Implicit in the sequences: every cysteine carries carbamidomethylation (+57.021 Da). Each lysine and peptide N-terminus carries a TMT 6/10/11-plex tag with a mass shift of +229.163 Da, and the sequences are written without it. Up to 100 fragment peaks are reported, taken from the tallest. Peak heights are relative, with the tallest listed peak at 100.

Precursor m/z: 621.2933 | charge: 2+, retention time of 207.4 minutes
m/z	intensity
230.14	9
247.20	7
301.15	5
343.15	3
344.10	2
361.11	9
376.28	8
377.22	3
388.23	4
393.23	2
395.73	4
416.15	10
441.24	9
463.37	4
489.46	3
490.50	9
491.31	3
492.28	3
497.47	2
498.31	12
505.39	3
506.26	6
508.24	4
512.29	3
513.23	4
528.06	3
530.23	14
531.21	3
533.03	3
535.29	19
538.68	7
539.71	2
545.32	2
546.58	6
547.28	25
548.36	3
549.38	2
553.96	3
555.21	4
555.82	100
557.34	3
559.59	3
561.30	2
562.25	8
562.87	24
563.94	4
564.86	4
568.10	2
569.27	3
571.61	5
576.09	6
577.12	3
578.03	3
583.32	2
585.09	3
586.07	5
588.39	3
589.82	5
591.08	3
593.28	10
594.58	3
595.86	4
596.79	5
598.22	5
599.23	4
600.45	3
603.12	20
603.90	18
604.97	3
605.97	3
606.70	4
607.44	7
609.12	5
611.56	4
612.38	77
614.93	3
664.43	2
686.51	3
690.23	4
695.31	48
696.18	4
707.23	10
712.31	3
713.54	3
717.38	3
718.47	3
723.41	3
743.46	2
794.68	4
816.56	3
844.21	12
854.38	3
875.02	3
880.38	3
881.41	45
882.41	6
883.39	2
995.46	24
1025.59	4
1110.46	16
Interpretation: ASFCWNDL
Certainty: 99%
Formula: C53[13C]4H81N12[15N]O16S
Precursor error: -2.3 ppm
Explained intensity: 40%
Cleavages seen: 7 of 7
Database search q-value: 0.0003
Protein match: 2-Hydroxyacid oxidase 2 (Hao2, Q07523)
Residues: 203-210
Measured neutral mass: 1240.572 Da
Termini: one end was not made by the enzyme
Order not fixed by the main ion series: none
Peaks accounted for:
612.38: precursor-H2O++
695.31: b4+
881.41: b5+
547.28: y4+
995.46: b6+
535.29: b3+
1110.46: b7+
530.23: y4-NH3+
707.23: y5+
361.11: y3+
247.20: y2+
882.41: b5+ 13C
301.15: b1+
388.23: b2+
690.23: y5-NH3+
696.18: b4+ 13C
854.38: y6+
548.36: y4+ 13C
531.21: y4-NH3+ 13C
343.15: y3-H2O+

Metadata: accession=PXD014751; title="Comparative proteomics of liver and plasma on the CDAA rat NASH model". Derived from Rattus norvegicus. Peptides were generated by digestion with trypsin. Instrument used: Orbitrap Fusion Lumos. Fragmentation used: CID. Expect fragment mass errors of up to 0.5 m/z.